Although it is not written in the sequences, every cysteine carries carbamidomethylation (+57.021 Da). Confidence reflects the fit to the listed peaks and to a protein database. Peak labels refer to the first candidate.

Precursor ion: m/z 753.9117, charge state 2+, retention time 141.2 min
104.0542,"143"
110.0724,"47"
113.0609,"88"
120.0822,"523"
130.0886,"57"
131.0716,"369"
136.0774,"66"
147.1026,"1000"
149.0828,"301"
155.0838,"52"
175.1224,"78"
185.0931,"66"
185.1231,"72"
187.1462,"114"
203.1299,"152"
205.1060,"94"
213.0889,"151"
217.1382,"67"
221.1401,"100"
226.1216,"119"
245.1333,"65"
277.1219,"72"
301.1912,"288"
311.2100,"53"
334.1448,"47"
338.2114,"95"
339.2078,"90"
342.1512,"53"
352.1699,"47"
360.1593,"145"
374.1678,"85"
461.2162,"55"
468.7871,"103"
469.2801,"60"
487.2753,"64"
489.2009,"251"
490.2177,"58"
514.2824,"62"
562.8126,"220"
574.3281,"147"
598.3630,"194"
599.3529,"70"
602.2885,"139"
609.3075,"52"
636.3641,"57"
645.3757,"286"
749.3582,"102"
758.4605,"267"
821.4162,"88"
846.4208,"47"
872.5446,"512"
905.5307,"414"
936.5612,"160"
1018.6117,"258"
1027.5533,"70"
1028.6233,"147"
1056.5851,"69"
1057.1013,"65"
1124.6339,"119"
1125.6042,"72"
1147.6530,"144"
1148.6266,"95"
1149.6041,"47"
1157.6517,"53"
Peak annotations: 175.12 y1; 645.38 y6; 758.46 y7; 905.53 y8; 1018.61 y9; 1147.65 y10; 213.09 b2; 360.16 b3; 489.20 b4; 602.29 b5; 749.36 b6; 342.15 b3-H2O; 185.09 a2; 120.08 immonium F
Likeliest peptide: DPFELFIAATNIR
Assignment confidence: 0.99
Next best: none found
Modified residues: none
Precursor mass error: +13.9 ppm
Share of listed intensity explained: 31%
Bonds covered: 7 of 12
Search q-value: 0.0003
Protein: RNA cytidine acetyltransferase (NAT10, Q9H0A0)
Residues: 91-103
Species: Homo sapiens
Termini: one end was not made by the enzyme

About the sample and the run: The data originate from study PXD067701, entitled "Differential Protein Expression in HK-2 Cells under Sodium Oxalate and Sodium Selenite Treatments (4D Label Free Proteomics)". The material is from Homo sapiens. Sample conditions: strain: HK-2; material: cells; treatment: sodium oxalate. The digesting enzyme was trypsin. Spectra were recorded on Q Exactive using HCD fragmentation.